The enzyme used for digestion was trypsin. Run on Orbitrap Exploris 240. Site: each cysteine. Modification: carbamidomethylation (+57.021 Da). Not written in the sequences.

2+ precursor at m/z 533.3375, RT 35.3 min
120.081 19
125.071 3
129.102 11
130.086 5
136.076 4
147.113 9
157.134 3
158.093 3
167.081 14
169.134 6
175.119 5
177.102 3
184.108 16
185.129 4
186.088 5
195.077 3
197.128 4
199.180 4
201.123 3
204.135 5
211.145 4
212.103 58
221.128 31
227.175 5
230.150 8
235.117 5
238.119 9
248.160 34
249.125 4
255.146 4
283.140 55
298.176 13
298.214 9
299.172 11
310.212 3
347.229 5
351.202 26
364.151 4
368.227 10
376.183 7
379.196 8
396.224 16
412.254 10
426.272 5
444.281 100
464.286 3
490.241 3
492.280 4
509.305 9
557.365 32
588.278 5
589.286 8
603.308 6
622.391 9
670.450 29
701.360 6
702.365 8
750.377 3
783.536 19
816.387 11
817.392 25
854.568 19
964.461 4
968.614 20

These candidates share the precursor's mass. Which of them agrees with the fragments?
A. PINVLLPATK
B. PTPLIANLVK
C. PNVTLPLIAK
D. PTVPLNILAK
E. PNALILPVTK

Pick E, PNALILPVTK.

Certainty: 0.99
What each peak is: y4+ = 444.281, b2+ = 212.103, b3+ = 283.140, y2+ = 248.160, y5+ = 557.365, y6+ = 670.450, y9+ = 968.614, y7+ = 783.536, y8+ = 854.568, b4+ = 396.224, a2+ = 184.108, PVT internal = 298.176, NAL internal = 299.172, y1-H2O+ = 129.102, NALI internal = 412.254, a4+ = 368.227, ALI internal = 298.214, b6+ = 622.391, y1+ = 147.113, b5+ = 509.305, b4-NH3+ = 379.196, y2-H2O+ = 230.150, PV-CO internal = 169.134, LI internal = 227.175, NA internal = 186.088, y1-NH3+ = 130.086, y4-H2O+ = 426.272, y3+ = 347.229, PV internal = 197.128, b5-NH3+ = 492.280, LP internal = 211.145, AL internal = 185.129, LI-CO internal = 199.180, a3+ = 255.146, VT internal = 201.123, b2-NH3+ = 195.077, NA-CO internal = 158.093, AL-CO internal = 157.134, LPV internal = 310.212